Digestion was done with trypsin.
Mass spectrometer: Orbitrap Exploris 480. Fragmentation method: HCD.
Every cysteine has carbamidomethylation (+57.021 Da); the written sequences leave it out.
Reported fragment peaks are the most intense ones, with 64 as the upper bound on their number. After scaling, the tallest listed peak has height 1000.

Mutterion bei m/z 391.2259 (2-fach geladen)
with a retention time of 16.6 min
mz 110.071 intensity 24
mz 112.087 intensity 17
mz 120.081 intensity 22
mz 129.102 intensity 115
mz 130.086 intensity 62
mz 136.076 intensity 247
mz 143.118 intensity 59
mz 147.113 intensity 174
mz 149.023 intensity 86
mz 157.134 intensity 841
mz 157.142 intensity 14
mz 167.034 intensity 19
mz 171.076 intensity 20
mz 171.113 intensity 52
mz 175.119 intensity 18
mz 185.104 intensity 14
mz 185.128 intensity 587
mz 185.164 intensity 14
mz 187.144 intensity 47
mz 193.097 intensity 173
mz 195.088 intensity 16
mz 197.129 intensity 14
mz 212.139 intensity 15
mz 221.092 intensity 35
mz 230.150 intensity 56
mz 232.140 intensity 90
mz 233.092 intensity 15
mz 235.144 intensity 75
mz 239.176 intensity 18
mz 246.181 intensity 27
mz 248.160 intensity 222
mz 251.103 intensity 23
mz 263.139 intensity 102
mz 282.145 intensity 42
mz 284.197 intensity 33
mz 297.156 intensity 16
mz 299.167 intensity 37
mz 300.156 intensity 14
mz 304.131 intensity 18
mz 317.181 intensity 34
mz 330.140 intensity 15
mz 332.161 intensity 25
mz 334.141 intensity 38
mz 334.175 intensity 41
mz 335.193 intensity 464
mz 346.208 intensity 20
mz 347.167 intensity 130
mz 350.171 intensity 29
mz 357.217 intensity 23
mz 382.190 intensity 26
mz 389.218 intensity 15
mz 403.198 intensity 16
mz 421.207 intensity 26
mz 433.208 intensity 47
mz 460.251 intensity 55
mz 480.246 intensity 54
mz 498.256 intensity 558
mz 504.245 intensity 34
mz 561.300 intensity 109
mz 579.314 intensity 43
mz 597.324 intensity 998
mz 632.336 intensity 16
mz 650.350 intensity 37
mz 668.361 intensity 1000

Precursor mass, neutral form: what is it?
Subtract 1.00728 from the m/z and multiply the result by 2: 780.437 Da.

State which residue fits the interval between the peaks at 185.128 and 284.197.
The separation is 99.069, consistent with valine (V) at residue mass 99.068.

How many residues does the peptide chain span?
Residues: 7.

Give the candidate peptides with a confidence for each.
LAVYSTK (very high)

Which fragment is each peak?
mz,ion
147.113,y1
248.160,y2
335.193,y3
498.256,y4
597.324,y5
299.167,y5 2+
668.361,y6
185.128,b2
284.197,b3
129.102,y1-H2O
130.086,y1-NH3
230.150,y2-H2O
317.181,y3-H2O
480.246,y4-H2O
579.314,y5-H2O
650.350,y6-H2O
157.134,a2
143.118,int AV-CO
171.113,int AV
233.092,int YS-H2O
235.144,int VY-CO
251.103,int YS
263.139,int VY
332.161,int VYS-H2O
334.175,int AVY
350.171,int VYS
421.207,int AVYS
136.076,immonium Y

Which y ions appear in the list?
y1, y2, y3, y4, y5 and y6.

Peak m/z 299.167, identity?
m/z 299.167 is labelled y5 2+, which refers to the last 5 residues (VYSTK), charge 2+.